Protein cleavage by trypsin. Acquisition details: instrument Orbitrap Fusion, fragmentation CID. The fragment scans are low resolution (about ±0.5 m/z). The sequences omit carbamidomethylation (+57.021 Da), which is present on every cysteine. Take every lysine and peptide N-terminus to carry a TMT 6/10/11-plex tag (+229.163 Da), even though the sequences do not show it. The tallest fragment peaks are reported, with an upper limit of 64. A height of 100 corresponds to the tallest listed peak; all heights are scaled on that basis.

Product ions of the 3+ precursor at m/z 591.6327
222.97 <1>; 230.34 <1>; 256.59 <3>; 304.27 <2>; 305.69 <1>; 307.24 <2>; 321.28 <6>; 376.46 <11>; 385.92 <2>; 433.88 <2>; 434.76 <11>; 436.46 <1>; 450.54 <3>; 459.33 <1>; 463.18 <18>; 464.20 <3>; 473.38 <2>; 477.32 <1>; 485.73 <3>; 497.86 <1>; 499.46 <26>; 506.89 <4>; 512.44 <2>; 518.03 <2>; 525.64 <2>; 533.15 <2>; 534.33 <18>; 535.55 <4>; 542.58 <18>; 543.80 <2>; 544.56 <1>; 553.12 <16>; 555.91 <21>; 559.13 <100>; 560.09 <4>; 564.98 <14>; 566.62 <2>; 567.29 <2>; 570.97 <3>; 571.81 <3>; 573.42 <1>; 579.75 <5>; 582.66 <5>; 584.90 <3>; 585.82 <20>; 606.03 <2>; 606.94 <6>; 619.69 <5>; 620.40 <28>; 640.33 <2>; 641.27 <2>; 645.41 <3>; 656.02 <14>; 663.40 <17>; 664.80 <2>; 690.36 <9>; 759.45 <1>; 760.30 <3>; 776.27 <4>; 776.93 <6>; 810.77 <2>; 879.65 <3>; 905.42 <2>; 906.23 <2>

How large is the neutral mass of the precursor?
Take the m/z, subtract 1.00728, multiply what remains by 3, and you get 1771.876 Da.

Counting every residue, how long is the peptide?
It contains 11 residues.

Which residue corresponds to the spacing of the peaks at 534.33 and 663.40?
The observed gap, 129.07, agrees with the residue mass of glutamate (E), 129.04.

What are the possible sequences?
#1 GRS[Phospho]EEELEASK (99%)

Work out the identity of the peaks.
- 376.46: y1
- 463.18: y2
- 534.33: y3
- 663.40: y4
- 905.42: y6
- 518.03: y7^2+
- 434.76: b5^2+
- 499.46: b6^2+
- 555.91: b7^2+
- 620.40: b8^2+
- 656.02: b9^2+
- 645.41: y4-18
- 256.59: b3-98^2+
- 321.28: b4-98^2+
- 450.54: b6-98^2+
- 506.89: b7-98^2+
- 606.94: b9-98^2+
- 690.36: b10-18^2+
- 559.13: p-98^3+
- 585.82: p-18^3+
- 464.20: y2 isotope
- 906.23: y6 isotope

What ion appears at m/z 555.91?
For m/z 555.91, the assignment is b7^2+: the first 7 residues (GRSEEEL), charge 2+.

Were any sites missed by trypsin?
1 (after R2).

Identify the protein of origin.
[F-actin]-monooxygenase MICAL3 (Mical3, Q8CJ19), residues 975 to 985.

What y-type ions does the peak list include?
y1, y2, y3, y4, y6 and y7.